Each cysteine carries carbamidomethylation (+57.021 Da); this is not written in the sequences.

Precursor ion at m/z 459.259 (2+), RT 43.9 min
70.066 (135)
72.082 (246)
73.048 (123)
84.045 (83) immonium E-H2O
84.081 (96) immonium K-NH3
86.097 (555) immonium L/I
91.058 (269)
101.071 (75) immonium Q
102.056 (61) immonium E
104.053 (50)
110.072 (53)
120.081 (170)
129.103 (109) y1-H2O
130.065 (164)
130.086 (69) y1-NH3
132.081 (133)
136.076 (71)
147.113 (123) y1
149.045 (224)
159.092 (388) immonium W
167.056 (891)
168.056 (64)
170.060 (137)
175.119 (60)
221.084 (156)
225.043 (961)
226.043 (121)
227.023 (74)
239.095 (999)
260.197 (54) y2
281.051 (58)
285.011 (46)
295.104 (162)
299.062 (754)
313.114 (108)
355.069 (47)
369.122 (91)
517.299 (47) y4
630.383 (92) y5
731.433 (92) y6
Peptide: WTLEQLK (confidence 80%); alternatively WTIEQLK (confidence 20%)
The sequence fits with Ile and with Leu.
Observed mass: 916.503 Da

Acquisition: Peptides were generated by digestion with trypsin. The data were collected using HCD fragmentation.